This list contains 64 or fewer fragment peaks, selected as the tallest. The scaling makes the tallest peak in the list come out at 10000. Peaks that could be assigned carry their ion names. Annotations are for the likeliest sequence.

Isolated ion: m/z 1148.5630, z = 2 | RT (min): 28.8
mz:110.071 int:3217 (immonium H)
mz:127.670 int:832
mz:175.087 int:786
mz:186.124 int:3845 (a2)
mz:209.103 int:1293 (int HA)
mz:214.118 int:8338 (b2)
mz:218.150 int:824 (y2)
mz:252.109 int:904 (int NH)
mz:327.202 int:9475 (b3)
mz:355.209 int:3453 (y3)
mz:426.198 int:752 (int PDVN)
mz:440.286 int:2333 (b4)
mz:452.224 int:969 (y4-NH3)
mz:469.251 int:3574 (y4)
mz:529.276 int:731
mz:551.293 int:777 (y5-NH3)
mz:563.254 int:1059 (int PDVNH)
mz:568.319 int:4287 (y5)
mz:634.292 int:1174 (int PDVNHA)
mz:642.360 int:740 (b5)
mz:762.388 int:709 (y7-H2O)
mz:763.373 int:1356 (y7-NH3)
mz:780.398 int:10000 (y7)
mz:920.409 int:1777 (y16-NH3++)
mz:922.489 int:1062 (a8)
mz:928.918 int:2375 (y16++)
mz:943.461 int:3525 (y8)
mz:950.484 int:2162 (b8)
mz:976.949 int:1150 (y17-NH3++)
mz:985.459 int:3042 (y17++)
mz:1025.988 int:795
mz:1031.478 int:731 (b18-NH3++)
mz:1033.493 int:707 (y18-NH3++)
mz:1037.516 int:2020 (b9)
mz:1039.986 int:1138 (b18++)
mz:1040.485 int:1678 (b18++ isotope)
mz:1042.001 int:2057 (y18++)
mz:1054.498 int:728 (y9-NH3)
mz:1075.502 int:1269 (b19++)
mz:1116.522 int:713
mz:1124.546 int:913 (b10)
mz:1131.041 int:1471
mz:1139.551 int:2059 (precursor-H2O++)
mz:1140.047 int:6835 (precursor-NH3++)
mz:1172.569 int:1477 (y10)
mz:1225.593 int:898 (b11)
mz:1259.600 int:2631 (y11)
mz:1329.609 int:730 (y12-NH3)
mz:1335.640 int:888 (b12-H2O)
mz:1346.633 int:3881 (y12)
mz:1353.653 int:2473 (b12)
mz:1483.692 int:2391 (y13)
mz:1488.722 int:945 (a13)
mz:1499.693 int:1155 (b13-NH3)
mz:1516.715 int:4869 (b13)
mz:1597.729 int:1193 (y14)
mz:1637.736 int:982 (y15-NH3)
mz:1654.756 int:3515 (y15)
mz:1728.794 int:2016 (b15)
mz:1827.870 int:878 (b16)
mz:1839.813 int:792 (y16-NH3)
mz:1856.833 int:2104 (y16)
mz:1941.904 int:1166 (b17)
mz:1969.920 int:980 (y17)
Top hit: NVIIW[Oxidation]GNHSSTQYPDVNHAK
Posterior probability: 0.90
Modified residues: oxidation on W5 | Formula: C101H150N30O32 | Calculated mass: 2295.1032 Da | Mass error: +3.6 ppm | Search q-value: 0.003 | From protein: Malate dehydrogenase, cytoplasmic (MDH1, P40925) | Neutral mass: 2295.111 Da | Order not shown by the fragments: N1-V2, P14-D15

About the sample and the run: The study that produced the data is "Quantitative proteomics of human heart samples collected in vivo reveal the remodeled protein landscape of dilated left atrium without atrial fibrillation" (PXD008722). Species sampled: Homo sapiens. Recorded for this sample: material: right atrium biopsy; clinical group: mitral valve regurgitation; fraction: 9. Protease for the digest: trypsin. Note that the data were acquired on Q Exactive with HCD fragmentation.